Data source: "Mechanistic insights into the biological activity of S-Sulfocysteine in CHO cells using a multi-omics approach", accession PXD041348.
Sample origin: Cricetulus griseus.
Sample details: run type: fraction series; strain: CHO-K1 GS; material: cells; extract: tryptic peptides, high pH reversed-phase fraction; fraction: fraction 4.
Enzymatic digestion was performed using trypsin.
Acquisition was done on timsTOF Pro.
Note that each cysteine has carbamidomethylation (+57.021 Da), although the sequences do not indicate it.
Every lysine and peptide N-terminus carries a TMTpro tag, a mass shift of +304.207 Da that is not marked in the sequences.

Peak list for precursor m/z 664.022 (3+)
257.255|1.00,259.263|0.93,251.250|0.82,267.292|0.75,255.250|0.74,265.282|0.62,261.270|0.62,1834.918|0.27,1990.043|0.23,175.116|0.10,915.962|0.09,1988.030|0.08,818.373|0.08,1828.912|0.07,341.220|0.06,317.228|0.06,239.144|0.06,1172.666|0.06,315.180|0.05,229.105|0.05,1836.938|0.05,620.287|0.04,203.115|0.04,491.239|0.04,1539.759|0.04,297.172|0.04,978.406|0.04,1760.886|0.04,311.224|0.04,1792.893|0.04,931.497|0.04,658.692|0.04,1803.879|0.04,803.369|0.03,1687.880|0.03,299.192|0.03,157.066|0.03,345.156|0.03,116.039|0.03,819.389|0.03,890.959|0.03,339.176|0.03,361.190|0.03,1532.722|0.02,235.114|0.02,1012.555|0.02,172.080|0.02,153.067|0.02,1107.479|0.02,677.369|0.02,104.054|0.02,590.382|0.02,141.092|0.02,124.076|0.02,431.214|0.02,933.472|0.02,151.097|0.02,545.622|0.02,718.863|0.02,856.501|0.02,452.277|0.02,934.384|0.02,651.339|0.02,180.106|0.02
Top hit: FKQCPTENMAR [90%]
Mods: only the fixed ones; Molecular formula: C73[13C]14H142N20[15N]4O24S2; Monoisotopic mass: 1989.0421 Da; Share of listed intensity explained: 8%; Cleavages seen: 6 of 10; From protein: U4/U6 small nuclear ribonucleoprotein Prp3 (Prpf3, G3H2W0); Protein's organism: Cricetulus griseus; Precursor neutral mass: 1989.044 Da
Labelled peaks: prec+ (1990.043) | y1+ (175.116) | y7+ (818.373) | b4+ (1172.666) | y5+ (620.287) | y4+ (491.239) | y8+ (978.406) | b6-NH3++ (677.369) | immonium M (104.054) | b1+ (452.277)